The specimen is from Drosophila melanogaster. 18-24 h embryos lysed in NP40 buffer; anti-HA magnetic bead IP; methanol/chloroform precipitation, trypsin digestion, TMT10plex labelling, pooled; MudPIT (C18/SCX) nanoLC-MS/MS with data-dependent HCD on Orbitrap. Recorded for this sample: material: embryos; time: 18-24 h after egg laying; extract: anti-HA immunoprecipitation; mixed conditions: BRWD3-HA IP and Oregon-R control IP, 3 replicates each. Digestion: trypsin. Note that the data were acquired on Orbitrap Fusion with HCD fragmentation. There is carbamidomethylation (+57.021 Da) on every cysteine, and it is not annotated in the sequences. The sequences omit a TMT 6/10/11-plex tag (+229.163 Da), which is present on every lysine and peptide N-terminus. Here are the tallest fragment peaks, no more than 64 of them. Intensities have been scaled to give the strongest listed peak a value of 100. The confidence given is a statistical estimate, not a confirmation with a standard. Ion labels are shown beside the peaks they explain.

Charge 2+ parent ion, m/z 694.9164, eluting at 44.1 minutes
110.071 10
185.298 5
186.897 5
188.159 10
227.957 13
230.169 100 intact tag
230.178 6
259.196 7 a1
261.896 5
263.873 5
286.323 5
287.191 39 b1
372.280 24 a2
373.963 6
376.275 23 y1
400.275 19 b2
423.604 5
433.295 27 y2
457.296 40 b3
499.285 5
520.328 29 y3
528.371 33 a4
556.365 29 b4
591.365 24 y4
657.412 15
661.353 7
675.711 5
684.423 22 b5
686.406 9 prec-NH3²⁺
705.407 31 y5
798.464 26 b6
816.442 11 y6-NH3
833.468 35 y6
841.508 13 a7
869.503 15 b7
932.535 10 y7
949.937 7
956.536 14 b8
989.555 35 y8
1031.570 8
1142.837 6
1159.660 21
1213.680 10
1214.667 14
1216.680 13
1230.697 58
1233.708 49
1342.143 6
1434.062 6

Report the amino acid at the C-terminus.
It is lysine (K).

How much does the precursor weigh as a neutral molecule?
Evaluating 2 × (m/z − 1.00728) gives 1387.818 Da.

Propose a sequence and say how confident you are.
GIGVQNASGK
Confidence: very high, 99%
Close rivals: none

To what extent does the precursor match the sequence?
That is an error of -0.5 ppm, since the calculated m/z is 694.9167.

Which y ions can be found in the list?
y1, y2, y3, y4, y5, y6, y7 and y8.

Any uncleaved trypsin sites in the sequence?
No, none.

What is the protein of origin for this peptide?
Short stop, isoform H (shot, A1Z9J3), residues 1923 to 1932.